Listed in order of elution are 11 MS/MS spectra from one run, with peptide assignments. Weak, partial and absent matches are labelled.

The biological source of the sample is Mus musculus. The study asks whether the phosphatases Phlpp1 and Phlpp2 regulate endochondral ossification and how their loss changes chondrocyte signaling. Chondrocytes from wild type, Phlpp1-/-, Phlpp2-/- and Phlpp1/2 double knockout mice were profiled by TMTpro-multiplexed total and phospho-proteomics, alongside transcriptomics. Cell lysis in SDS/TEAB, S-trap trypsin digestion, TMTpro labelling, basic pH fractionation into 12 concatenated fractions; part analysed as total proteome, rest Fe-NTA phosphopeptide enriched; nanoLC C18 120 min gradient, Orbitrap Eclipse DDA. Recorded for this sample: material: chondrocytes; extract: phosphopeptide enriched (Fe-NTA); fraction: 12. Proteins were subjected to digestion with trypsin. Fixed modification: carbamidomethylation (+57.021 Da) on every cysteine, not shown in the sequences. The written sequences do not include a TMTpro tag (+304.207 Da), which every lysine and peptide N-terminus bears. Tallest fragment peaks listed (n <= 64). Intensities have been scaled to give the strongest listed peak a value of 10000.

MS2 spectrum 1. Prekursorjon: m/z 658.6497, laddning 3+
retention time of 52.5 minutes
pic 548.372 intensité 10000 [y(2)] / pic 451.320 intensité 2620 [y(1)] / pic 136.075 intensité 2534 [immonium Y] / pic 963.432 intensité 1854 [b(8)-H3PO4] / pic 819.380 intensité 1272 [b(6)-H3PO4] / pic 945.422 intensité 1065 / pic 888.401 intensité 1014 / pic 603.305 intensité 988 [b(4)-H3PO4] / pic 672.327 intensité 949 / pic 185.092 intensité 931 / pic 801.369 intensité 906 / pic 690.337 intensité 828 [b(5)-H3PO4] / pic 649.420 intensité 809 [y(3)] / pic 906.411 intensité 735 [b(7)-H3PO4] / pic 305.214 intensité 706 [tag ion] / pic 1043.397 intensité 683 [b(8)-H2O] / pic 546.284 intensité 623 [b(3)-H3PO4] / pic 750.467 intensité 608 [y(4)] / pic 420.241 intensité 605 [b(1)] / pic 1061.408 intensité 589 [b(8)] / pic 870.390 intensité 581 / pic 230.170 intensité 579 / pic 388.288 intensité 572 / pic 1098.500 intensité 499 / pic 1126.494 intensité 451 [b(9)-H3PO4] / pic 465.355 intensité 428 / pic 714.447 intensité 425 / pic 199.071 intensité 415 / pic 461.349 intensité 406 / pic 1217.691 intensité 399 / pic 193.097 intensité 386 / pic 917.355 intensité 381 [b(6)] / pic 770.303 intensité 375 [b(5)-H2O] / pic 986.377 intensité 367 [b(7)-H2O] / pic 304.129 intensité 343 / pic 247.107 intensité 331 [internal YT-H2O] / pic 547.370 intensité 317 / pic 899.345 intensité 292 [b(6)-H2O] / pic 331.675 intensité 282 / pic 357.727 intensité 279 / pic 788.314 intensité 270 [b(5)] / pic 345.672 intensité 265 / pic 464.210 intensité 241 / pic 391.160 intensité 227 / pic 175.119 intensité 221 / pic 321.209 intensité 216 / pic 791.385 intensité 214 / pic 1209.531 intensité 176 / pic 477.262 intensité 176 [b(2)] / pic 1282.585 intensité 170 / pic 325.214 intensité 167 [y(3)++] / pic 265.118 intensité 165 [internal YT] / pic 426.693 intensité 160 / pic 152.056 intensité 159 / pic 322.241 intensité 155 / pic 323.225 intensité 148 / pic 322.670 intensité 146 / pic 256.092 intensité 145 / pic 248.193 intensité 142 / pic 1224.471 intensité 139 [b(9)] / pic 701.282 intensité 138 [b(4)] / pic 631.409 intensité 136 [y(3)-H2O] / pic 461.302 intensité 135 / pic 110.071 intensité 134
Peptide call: DGS[+79.9663]GSESGYTTPK 99%
Modified residues: phosphorylation on S3
Species: Mus musculus
Peptide ends: one end was not made by the enzyme
Order not fixed by the main ion series: S3-G4, S7-G8

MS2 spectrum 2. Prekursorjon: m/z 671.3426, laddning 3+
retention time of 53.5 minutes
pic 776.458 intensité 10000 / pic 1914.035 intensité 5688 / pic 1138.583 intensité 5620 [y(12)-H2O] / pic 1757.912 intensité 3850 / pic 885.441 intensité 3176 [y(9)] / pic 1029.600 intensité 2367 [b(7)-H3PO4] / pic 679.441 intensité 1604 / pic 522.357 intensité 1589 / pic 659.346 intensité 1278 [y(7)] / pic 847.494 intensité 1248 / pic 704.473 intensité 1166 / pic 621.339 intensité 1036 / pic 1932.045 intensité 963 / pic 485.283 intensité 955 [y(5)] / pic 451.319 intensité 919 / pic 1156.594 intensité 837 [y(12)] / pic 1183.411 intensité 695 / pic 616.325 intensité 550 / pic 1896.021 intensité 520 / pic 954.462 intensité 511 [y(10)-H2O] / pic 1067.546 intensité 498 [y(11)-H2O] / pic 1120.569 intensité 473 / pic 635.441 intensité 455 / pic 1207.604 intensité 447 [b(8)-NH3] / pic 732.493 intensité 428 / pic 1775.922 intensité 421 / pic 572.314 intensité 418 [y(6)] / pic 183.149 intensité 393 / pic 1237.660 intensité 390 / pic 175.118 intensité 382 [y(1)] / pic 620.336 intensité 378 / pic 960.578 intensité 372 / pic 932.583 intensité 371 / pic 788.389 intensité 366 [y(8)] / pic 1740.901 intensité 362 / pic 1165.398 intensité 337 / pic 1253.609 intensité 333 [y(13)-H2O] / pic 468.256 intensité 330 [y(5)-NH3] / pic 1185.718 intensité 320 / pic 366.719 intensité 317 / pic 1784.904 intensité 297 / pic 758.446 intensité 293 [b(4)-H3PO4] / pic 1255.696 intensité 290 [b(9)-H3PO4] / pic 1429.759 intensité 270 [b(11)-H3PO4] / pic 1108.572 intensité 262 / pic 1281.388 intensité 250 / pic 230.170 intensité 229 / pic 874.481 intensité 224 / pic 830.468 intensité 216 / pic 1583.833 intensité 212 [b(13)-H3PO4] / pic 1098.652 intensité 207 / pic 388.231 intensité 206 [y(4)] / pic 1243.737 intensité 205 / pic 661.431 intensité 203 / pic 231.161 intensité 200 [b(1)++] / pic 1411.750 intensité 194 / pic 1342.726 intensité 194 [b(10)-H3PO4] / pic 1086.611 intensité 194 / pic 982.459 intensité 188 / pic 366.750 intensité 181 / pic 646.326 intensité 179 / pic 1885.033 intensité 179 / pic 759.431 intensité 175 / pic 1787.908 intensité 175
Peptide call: RVT[+79.9663]N[+0.9840]AISPESSPGVGR 90%
Modified residues: phosphorylation on T3 and deamidation on N4
Species: Mus musculus
Order not fixed by the main ion series: V2-N4, A5-S7, G13-G15

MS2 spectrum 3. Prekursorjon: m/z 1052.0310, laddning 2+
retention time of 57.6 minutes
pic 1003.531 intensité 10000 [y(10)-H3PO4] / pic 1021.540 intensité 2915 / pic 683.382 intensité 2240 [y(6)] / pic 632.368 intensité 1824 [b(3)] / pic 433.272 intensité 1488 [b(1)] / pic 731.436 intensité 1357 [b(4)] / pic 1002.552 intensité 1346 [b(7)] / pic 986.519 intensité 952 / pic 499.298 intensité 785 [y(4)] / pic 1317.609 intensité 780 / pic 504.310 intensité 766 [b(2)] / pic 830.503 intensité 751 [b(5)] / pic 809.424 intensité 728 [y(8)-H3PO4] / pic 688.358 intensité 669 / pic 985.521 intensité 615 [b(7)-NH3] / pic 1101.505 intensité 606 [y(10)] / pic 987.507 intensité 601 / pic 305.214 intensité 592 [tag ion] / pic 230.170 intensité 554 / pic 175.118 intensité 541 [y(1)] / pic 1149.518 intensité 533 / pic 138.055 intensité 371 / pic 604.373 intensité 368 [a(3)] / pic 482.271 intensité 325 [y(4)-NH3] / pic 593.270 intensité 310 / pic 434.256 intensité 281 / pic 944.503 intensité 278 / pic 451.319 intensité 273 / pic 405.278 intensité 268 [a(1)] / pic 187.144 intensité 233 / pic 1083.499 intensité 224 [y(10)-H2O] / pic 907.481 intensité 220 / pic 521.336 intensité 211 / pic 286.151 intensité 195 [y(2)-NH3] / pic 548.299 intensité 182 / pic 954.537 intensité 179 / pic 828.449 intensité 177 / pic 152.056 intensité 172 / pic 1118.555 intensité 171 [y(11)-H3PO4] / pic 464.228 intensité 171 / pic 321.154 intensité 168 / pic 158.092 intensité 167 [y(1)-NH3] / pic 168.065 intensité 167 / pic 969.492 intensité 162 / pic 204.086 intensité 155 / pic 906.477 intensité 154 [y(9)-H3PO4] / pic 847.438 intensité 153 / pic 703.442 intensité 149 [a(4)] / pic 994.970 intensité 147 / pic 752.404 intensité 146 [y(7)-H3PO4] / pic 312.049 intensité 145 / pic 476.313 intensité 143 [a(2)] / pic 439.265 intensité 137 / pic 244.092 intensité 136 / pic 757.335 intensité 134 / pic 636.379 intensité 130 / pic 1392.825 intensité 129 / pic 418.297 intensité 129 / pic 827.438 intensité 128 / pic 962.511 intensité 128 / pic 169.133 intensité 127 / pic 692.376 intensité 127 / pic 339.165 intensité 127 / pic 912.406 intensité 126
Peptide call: QAQVVGDPPGS[+79.9663]PSPVQR 98%
Modified residues: phosphorylation on S11
Species: Mus musculus
Order not fixed by the main ion series: G6-D7, P8-S11, P12-S13, P14-Q16

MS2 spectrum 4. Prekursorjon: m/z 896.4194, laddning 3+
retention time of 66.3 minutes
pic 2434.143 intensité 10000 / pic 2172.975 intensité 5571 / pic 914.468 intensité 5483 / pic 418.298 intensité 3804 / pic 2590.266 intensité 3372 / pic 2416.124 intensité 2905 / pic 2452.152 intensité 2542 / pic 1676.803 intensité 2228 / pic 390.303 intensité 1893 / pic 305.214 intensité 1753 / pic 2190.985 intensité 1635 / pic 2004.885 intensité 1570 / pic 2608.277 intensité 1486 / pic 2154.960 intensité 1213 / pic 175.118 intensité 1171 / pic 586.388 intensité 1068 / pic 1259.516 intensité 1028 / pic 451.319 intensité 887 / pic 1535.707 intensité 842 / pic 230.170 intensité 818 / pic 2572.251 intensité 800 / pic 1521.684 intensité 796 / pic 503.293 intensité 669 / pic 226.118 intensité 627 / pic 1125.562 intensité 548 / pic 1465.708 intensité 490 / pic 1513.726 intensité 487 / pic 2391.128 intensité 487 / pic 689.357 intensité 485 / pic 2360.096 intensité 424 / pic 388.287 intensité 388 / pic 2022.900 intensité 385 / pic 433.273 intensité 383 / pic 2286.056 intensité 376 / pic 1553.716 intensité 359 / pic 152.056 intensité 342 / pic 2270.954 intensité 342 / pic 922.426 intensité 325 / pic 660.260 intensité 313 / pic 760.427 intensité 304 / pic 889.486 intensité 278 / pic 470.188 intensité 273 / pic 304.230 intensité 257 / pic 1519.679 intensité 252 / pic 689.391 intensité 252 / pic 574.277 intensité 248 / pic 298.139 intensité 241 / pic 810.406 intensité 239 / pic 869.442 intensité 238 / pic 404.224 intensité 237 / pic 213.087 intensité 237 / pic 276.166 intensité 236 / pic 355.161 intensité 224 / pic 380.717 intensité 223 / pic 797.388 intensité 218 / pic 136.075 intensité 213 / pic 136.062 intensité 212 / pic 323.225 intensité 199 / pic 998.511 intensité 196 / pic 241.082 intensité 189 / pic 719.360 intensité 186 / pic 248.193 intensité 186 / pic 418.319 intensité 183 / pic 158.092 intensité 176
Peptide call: none found

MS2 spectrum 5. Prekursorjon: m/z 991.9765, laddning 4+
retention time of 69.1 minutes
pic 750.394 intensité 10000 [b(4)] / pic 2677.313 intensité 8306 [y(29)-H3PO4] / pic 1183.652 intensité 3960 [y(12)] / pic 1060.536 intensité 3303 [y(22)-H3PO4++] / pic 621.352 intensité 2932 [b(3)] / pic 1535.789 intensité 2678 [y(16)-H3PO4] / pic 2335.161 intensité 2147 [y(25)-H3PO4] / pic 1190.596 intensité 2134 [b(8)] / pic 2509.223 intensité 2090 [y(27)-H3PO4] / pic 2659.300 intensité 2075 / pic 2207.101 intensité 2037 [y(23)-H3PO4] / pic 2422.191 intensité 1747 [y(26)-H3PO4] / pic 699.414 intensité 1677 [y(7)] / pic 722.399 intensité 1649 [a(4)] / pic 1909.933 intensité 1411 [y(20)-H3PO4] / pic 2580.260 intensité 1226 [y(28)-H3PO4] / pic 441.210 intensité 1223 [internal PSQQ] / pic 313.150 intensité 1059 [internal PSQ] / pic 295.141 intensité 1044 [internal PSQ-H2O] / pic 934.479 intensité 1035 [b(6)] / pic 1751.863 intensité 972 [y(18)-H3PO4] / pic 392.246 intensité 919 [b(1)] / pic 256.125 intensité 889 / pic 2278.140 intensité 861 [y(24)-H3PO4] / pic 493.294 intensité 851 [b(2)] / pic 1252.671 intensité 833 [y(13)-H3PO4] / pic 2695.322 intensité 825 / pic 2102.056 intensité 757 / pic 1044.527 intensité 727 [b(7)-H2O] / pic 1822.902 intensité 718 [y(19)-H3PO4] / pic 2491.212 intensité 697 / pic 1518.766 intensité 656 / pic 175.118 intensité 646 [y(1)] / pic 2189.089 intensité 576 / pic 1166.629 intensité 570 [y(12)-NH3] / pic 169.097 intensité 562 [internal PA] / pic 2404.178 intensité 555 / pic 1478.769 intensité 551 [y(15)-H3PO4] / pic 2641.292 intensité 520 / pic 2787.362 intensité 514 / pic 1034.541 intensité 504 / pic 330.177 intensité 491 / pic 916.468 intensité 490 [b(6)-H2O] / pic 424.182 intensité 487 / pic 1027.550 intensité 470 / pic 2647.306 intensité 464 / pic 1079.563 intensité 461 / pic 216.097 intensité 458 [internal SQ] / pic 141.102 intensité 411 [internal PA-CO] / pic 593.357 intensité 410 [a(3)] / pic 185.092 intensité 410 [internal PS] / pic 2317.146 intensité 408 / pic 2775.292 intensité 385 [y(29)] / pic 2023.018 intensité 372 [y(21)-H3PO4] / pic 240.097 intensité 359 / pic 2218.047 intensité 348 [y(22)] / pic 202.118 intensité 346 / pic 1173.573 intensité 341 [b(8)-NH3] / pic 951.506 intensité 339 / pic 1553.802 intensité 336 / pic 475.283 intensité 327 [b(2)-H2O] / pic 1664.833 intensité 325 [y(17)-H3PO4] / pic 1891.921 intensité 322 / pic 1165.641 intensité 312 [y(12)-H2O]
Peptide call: STQEPSQQPASSGASPLSASEGPES[+79.9663]PGSSRPSVAGLR 98%
Modified residues: phosphorylation on S25
Species: Mus musculus
Peptide ends: one end was not made by the enzyme
Order not fixed by the main ion series: P5-S6, P9-S15, P16-S25, P26-R30, P31-L36

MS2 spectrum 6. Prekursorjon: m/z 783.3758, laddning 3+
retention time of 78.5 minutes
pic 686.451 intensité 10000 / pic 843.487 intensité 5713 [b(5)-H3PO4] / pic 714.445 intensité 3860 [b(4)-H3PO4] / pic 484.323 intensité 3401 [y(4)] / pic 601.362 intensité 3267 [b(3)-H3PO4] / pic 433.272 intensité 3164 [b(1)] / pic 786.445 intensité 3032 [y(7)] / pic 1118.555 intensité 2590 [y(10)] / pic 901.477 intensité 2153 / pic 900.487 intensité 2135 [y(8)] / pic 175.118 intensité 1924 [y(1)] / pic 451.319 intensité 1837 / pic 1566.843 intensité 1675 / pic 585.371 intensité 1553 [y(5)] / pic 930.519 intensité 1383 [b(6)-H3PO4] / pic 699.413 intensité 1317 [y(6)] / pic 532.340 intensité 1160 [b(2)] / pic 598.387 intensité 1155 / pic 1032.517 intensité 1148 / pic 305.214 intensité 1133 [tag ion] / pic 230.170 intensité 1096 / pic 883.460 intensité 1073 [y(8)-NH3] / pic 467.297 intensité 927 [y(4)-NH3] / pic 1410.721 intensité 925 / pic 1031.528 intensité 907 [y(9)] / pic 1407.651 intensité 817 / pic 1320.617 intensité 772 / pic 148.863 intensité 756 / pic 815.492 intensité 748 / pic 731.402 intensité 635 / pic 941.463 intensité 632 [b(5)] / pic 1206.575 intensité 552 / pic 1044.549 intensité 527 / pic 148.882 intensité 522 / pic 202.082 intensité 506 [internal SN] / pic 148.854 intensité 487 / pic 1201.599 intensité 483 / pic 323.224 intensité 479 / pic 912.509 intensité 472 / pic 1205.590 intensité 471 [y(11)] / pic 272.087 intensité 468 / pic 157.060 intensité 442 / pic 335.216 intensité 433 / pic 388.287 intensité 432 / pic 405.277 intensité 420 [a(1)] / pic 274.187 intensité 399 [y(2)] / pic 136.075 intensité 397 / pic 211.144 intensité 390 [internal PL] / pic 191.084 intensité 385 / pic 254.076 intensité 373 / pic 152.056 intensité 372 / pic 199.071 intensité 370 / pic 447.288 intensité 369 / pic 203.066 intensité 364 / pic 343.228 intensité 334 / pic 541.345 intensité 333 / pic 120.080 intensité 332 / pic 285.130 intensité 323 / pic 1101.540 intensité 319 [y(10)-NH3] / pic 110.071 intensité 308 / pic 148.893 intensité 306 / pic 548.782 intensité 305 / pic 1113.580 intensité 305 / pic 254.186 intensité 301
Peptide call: QVS[+79.9663]LESNSSMNSNTPLVR at M+1 90%
Modified residues: phosphorylation on S3
Species: Mus musculus
Order not fixed by the main ion series: S3-E5, S6-N7, P15-L16

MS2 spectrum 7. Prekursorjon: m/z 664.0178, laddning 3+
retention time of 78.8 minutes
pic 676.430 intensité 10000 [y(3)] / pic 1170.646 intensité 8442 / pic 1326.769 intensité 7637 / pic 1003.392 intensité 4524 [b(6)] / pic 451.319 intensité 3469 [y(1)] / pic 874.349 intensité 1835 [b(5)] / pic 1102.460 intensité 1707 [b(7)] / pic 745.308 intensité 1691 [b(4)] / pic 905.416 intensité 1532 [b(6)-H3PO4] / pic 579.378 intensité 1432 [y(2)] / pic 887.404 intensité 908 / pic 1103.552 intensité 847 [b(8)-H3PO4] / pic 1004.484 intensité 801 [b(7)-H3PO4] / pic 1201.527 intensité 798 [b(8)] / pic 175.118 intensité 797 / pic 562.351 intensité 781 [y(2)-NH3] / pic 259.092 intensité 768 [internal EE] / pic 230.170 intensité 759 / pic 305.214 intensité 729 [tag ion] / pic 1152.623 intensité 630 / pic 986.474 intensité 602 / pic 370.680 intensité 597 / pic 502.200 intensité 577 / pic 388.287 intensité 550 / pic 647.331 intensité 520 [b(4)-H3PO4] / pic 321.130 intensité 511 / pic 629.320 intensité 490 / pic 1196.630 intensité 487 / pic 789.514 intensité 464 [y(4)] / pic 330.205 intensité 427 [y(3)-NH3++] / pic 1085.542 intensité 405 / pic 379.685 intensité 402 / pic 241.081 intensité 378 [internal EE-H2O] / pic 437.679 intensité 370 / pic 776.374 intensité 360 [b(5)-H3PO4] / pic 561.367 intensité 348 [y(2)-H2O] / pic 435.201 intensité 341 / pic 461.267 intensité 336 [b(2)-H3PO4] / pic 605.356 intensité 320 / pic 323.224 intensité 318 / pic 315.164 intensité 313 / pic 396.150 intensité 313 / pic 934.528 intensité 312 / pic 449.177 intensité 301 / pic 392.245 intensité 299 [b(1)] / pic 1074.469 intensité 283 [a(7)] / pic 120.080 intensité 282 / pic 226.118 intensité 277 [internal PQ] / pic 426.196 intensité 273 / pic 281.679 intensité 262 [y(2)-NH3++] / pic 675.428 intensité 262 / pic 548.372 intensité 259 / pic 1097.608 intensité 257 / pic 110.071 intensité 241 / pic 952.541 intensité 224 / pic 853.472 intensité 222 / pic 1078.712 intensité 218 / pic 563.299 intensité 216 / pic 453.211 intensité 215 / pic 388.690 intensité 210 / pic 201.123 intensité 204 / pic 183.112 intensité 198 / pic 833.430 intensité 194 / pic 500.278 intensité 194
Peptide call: SS[+79.9663]GEEEVVIPQK 98%
Modified residues: phosphorylation on S2
Species: Mus musculus
Peptide ends: one end was not made by the enzyme
Order not fixed by the main ion series: S2-E4

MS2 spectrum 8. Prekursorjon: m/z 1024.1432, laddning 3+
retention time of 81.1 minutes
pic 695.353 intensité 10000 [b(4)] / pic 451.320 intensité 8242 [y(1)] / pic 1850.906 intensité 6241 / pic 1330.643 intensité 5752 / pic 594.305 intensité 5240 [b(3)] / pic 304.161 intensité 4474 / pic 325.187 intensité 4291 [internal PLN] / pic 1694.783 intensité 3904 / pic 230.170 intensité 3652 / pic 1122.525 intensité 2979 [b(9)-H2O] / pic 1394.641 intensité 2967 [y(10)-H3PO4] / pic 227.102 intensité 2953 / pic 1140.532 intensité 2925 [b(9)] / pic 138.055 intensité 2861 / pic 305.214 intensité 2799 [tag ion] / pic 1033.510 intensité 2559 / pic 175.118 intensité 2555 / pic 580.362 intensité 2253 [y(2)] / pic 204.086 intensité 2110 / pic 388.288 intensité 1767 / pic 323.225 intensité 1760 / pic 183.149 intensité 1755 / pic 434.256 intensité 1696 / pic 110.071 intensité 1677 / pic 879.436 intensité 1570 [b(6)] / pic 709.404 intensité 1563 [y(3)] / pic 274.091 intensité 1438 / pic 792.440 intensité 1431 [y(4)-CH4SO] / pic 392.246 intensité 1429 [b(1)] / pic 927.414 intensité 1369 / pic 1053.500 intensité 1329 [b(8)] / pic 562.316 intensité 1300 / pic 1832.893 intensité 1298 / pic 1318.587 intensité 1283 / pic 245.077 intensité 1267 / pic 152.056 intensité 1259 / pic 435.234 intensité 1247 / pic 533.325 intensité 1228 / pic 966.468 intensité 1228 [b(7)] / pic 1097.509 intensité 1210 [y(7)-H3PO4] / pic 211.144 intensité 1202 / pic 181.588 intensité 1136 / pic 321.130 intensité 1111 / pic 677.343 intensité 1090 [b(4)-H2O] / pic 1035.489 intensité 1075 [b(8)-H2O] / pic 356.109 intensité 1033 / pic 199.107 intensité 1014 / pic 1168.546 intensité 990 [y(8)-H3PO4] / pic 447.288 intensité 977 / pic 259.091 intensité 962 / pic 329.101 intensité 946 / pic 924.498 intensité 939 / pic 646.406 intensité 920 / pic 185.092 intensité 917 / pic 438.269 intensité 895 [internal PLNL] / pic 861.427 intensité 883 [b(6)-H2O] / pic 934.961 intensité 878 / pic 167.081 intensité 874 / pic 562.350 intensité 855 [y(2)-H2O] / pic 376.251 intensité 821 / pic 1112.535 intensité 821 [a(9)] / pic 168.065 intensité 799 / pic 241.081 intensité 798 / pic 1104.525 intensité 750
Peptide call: SSDTPSSSSPLNLPEAGS[+79.9663]DM[+15.9949]EEK at M+1 99%
Modified residues: phosphorylation on S18 and oxidation on M20
Species: Mus musculus
Order not fixed by the main ion series: S2-D3, P5-S6, P10-M20

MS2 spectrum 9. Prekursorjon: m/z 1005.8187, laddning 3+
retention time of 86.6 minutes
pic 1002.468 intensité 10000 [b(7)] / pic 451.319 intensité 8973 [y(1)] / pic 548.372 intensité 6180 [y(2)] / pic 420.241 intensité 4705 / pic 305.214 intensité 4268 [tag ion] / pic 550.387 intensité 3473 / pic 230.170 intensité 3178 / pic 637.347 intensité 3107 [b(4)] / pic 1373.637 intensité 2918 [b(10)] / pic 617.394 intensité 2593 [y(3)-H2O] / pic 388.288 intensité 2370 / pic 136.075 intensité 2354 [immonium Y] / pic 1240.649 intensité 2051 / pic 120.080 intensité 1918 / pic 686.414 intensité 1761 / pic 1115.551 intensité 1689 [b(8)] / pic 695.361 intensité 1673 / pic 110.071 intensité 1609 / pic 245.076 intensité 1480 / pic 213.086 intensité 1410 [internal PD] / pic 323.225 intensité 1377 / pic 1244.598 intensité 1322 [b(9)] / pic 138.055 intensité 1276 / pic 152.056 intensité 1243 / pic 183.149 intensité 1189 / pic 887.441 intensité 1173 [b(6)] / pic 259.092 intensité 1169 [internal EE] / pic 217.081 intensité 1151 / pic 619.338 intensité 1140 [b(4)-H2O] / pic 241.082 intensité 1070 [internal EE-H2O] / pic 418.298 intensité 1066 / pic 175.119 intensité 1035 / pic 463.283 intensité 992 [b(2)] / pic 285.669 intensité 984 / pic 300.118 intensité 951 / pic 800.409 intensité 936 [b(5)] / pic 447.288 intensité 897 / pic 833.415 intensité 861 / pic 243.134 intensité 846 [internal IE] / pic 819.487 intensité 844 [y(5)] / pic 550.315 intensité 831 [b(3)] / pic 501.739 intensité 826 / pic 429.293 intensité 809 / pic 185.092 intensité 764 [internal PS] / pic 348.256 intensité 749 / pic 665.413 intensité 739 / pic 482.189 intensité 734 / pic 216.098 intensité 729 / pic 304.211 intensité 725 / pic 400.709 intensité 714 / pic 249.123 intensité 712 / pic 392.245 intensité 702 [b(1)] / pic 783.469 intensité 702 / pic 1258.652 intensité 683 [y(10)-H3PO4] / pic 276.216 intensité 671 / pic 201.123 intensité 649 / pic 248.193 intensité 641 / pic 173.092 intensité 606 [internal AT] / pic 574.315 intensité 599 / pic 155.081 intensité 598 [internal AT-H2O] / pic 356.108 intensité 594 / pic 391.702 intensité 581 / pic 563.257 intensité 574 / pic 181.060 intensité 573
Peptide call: SASSYSDIEEIATPDS[+79.9663]SAPSSPK at M+1 30% or SASSYSDIEEIATPDSSAPSS[+79.9663]PK at M+1 30% or SASSYSDIEEIATPDSS[+79.9663]APSSPK at M+1 20% or SASSYSDIEEIAT[+79.9663]PDSSAPSSPK at M+1 20%
Same sequence; the site is what is uncertain.
Species: Mus musculus

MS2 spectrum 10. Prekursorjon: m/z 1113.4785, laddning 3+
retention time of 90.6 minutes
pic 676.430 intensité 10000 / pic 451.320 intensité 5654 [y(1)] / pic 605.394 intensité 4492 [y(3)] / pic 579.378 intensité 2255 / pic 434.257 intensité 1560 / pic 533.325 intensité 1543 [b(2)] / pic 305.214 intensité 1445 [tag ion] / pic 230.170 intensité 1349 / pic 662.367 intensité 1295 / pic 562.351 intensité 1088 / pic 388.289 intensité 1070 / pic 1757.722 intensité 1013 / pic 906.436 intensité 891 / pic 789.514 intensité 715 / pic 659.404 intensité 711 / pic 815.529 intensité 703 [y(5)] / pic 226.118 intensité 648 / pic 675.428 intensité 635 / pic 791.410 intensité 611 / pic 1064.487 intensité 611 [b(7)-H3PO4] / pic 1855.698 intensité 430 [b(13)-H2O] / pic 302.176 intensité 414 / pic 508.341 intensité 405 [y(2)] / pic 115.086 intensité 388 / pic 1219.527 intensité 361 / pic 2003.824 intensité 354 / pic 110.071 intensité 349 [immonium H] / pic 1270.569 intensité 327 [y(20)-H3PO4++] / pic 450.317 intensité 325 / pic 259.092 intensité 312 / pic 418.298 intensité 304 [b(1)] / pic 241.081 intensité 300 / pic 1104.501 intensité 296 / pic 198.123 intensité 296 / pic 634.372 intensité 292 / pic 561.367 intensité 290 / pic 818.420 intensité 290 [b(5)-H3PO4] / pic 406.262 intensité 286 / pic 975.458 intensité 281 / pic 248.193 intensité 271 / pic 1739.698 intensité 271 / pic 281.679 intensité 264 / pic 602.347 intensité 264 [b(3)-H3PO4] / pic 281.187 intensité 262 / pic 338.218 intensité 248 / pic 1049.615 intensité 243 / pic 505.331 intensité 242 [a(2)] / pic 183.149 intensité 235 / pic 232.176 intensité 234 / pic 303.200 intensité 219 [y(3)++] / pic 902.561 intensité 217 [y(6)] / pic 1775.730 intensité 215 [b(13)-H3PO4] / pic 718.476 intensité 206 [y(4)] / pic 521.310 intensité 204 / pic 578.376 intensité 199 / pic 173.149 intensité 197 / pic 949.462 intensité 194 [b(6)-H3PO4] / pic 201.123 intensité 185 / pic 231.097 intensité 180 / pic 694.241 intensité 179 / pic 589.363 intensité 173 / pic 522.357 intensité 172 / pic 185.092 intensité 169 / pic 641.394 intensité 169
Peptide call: LDS[+79.9663]SEMDHSENEDYTMS[+79.9663]SPLPGK at M+1 35% or LDS[+79.9663]SEMDHSENEDYT[+79.9663]MSSPLPGK at M+1 25% or LDS[+79.9663]SEMDHS[+79.9663]ENEDYTMSSPLPGK at M+1 25%
Same sequence; the site is what is uncertain.
Species: Mus musculus

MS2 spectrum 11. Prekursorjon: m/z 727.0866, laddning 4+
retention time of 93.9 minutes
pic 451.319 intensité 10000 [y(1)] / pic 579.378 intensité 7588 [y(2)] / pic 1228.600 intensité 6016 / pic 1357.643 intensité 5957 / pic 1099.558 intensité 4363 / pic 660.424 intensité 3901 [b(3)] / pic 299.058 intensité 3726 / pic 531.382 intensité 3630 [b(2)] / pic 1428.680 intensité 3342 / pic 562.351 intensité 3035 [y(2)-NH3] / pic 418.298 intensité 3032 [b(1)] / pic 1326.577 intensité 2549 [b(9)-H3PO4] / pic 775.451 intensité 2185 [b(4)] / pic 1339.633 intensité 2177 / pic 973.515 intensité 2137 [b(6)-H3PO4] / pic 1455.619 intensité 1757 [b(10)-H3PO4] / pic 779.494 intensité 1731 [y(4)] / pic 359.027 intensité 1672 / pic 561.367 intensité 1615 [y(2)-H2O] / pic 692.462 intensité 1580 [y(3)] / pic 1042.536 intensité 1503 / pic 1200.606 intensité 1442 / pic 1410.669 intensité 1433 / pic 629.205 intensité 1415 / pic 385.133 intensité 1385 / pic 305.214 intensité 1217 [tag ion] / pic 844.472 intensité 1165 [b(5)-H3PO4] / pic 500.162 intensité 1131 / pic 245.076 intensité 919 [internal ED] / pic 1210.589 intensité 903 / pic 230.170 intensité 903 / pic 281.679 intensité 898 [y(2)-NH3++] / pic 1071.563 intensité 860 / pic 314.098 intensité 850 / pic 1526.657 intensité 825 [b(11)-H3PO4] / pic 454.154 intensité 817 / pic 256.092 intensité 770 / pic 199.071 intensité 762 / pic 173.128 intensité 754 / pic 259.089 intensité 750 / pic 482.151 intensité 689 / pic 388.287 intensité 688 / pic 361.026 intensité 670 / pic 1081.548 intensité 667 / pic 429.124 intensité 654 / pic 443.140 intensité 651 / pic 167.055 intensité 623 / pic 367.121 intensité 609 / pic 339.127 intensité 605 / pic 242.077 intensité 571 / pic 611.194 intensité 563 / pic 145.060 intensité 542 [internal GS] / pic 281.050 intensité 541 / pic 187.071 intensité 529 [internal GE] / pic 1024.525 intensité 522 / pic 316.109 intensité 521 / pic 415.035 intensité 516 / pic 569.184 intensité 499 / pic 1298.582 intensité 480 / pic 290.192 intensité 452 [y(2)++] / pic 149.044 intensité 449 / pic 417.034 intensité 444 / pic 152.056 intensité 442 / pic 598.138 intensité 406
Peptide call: LLEDS[+79.9663]ES[+79.9663]GEEAVGSN[+0.9840]GSSLQK 90%
Modified residues: phosphorylation on S5, phosphorylation on S7 and deamidation on N15
Order not fixed by the main ion series: S5-S17